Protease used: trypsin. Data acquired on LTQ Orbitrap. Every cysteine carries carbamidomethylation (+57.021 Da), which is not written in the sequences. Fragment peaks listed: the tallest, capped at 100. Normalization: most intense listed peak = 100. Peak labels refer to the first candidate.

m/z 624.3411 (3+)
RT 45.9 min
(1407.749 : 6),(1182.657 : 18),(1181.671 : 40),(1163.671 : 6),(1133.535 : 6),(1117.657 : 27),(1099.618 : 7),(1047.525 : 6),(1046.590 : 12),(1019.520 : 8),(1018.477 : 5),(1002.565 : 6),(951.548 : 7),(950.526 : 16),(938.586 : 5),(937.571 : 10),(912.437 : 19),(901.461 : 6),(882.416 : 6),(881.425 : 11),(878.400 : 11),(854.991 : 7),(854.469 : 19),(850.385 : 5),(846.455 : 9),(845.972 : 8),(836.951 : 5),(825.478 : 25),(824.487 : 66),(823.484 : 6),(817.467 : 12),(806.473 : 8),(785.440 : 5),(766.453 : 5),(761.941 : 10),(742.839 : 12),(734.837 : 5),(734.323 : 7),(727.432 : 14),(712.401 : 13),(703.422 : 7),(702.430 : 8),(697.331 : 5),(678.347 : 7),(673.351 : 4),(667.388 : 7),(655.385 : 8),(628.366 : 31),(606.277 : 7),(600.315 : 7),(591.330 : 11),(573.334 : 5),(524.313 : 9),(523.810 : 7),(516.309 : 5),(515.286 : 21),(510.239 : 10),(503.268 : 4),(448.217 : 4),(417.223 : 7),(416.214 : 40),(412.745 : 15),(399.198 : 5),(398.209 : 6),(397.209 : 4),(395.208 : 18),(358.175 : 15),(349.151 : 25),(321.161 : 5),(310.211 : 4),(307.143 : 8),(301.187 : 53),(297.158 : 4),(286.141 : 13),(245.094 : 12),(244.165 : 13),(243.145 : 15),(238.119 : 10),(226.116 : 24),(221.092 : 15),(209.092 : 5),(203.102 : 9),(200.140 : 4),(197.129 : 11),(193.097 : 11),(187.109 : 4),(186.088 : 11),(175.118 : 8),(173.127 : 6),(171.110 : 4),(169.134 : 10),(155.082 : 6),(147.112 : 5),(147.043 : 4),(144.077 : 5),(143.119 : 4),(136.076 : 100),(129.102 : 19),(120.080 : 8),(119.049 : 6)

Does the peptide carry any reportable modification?
Yes; oxidation on M8 and deamidation on N14.

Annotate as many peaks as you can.
y1 (147.112), y2 (244.165), y3 (301.187), y4 (416.214), y5 (515.286), y6 (628.366), y7 (727.432), y8 (824.487), y8++ (412.745), y9 (937.571), y11 (1181.671), y11++ (591.330), y12++ (655.385), y13++ (712.401), y14++ (761.941), y16++ (854.469), b2 (221.092), b3 (349.151), b4 (448.217), b9 (1047.525), y1-H2O (129.102), y11-CH4SO (1117.657), y15-NH3++ (817.467), y16-NH3++ (845.972), a2 (193.097), a3 (321.161), int GP (155.082), int PV-CO (169.134), int GQ (186.088), int PV (197.129), int NK (243.145), int PM(+15.99) (245.094), int LPV (310.211), int GQVN (399.198), int PM(+15.99)LPVI (667.388), Imm-Y (136.076)

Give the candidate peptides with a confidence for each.
YGQVNKPM(+15.99)LPVIVN(+0.98)GPK
Est. probability: 0.98
Other contenders: -

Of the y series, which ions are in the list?
y1, y2, y3, y4, y5, y6, y7, y8, y9, y11, y12, y13, y14 and y16.

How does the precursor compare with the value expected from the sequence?
The deviation from the calculated m/z of 624.3414 is -0.4 ppm.

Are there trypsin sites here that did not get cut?
Zero.

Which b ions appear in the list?
b2, b3, b4 and b9.